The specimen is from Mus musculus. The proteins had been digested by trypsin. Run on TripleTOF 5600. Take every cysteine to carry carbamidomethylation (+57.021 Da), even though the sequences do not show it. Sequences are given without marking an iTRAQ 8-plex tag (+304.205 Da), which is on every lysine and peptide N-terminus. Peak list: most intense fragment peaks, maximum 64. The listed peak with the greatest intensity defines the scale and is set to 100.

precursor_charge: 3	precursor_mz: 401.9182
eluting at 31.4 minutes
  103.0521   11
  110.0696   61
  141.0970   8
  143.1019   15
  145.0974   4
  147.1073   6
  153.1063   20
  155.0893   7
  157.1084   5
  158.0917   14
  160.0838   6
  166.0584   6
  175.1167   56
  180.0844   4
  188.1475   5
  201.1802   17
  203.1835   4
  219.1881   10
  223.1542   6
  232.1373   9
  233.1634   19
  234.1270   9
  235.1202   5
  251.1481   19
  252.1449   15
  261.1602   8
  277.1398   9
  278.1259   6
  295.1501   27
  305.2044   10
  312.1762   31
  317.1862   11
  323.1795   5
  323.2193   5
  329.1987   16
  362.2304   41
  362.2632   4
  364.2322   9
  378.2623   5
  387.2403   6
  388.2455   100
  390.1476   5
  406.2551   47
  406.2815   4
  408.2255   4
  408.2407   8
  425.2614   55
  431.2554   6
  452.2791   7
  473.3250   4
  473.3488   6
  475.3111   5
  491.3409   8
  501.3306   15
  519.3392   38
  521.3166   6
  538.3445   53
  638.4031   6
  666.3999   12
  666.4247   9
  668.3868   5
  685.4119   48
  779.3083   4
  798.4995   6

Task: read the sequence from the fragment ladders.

The neutral mass is 1202.733 Da for the 3+ precursor at m/z 401.9182.

y series read C-terminus first; origin at water plus a proton (19.018):
y1 175.1167: +156.0989 = R
y2 312.1762: +137.0595 = H
y3 425.2614: +113.0852 = L/I
y4 538.3445: +113.0831 = L/I
y5 685.4119: +147.0674 = F
y6 798.4995: +113.0876 = L/I
Step from the last y ion to MH+: 405.24 = T with the terminal +304.21

b ladder, starting at 1.007 for a proton, read from the N-terminus:
b1 406.2551: +405.2478 = T with the terminal +304.21
b2 519.3392: +113.0841 = L/I
b3 666.4247: +147.0855 = F

TIFLLHR is the matched peptide, and its calculated mass is 1202.744 Da. The steps do not tell L from I, so the letters chosen there are not shown by the ladders.

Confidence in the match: secure
Fragment ions: 110.0696 is Imm-H, 157.1084 is y1-H2O, 158.0917 is y1-NH3, 175.1167 is y1, 223.1542 is int. LH-CO, 251.1481 is int. LH, 261.1602 is y4-NH3++, 295.1501 is y2-NH3, 312.1762 is y2, 364.2322 is int. LLH, 378.2623 is a1, 406.2551 is b1, 408.2407 is y3-NH3, 425.2614 is y3, 491.3409 is a2, 501.3306 is b2-H2O, 519.3392 is b2, 521.3166 is y4-NH3, 538.3445 is y4, 666.4247 is b3, 668.3868 is y5-NH3, 685.4119 is y5, 798.4995 is y6